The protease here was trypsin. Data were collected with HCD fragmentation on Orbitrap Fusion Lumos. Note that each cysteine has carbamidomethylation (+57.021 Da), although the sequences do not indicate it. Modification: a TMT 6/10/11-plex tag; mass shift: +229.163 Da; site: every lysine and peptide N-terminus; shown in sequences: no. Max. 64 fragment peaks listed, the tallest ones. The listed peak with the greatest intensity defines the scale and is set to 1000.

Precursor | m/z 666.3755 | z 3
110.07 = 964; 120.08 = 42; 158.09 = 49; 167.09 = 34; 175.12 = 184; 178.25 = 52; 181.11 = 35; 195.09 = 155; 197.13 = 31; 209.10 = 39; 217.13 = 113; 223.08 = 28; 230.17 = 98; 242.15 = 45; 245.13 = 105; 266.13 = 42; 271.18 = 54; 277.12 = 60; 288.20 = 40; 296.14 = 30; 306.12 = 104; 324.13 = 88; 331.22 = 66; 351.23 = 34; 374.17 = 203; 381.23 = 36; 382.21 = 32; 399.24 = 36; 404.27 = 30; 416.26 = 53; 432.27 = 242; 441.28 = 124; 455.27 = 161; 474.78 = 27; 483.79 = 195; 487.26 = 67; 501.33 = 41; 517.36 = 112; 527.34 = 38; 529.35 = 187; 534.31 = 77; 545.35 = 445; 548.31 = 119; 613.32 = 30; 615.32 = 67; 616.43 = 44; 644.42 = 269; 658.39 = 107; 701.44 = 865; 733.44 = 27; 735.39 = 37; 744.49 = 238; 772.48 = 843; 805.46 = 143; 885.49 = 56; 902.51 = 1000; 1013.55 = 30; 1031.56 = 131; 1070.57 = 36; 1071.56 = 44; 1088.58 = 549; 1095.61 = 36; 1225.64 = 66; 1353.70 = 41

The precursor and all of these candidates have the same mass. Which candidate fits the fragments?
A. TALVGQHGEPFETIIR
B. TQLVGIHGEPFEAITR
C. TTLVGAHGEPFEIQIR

Option C, TTLVGAHGEPFEIQIR.

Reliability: 99%
Assignments: y7+ (902.51); imm H (110.07); b5+ (701.44); b6+ (772.48); y9+ (1088.58); b3+ (545.35); b4+ (644.42); b2+ (432.27); a6+ (744.49); internal EPF (374.17); b8++ (483.79); y4+ (529.35); y1+ (175.12); b7++ (455.27); internal HG (195.09); y6+ (805.46); y8+ (1031.56); b9++ (548.31); internal PF-CO (217.13); a3+ (517.36); y5+ (658.39); internal PF (245.13); internal HGE-H2O (306.12); whole tag (230.17); internal HGE (324.13); internal PFEIQ (615.32); internal PFEI (487.26); y10+ (1225.64); b1+ (331.22); internal FE (277.12); y7-NH3+ (885.49); y2-NH3+ (271.18); y3+ (416.26); y1-NH3+ (158.09); internal IQ (242.15); y9-H2O+ isotope (1071.56); a4+ (616.43); imm F (120.08); internal GAH (266.13); y12+ (1353.70); y2+ (288.20); internal AH (209.10); b3-H2O+ (527.34); y9-H2O+ (1070.57); y3-NH3+ (399.24); b9+ (1095.61); internal AH-CO (181.11); internal HG-CO (167.09); y10++ (613.32); y8-H2O+ (1013.55); a2+ (404.27); b8-H2O++ (474.78)